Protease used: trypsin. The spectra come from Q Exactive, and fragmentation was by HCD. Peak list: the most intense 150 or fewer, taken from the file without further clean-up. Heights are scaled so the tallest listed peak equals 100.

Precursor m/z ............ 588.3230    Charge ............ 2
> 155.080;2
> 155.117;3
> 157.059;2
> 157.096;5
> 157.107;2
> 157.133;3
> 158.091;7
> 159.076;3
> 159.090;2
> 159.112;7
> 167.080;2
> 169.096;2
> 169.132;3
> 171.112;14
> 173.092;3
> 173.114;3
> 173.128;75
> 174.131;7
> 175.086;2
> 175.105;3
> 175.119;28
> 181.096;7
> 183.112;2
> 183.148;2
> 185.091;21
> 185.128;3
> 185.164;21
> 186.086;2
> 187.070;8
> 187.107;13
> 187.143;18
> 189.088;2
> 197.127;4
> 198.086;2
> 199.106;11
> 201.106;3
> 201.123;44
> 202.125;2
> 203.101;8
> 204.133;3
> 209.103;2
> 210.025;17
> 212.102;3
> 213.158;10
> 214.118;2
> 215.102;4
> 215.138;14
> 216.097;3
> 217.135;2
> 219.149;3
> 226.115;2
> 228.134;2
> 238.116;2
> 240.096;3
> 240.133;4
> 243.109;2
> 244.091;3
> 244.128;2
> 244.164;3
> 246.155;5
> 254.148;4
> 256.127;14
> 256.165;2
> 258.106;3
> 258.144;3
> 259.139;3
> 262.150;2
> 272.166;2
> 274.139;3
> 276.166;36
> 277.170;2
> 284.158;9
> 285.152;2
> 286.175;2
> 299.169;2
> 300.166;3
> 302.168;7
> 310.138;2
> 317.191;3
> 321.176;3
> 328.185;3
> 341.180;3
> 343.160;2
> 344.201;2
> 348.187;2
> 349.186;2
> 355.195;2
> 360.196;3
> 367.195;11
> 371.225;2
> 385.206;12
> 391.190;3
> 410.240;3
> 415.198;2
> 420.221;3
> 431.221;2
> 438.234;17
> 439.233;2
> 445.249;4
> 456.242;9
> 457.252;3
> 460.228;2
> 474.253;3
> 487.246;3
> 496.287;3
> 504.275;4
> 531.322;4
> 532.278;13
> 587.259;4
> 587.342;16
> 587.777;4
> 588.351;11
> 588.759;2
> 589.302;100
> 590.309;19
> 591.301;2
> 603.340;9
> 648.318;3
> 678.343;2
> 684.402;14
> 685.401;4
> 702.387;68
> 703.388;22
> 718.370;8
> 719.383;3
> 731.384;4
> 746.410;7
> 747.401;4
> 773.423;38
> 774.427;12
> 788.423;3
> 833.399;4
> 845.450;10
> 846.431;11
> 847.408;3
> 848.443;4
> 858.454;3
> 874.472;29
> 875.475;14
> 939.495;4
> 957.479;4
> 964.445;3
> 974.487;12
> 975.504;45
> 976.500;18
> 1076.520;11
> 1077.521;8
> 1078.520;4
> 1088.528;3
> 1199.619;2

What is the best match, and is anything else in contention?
{"SLTTAIGSQAAR": 0.99}

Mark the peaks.
175.119  y1
246.155  y2
317.191  y3
445.249  y4
532.278  y5
702.387  y7
773.423  y8
874.472  y9
975.504  y10
201.123  b2
302.168  b3
474.253  b5
731.384  b8
157.107  y1-18
158.091  y1-17
300.166  y3-17
183.112  b2-18
284.158  b3-18
385.206  b4-18
456.242  b5-18
173.128  a2
155.080  int. TA-18
157.133  int. AI-28
171.112  int. IG
173.092  int. TA
175.105  int. TT-28
185.091  int. TT-18
185.128  int. AI
187.143  int. LT-28
197.127  int. LT-18
198.086  int. SQ-18
203.101  int. TT
215.138  int. LT
216.097  int. SQ
240.133  int. IGS-18
256.127  int. TTA-18
258.144  int. IGS
274.139  int. TTA
286.175  int. TAI
174.131  a2 isotope
202.125  b2 isotope
703.388  y7 isotope
774.427  y8 isotope
875.475  y9 isotope
976.500  y10 isotope

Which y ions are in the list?
y1, y2, y3, y4, y5, y7, y8, y9 and y10.

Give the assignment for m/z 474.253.
m/z 474.253 = b5; the first 5 residues (SLTTA), charge 1+.

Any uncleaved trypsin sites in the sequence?
It has none.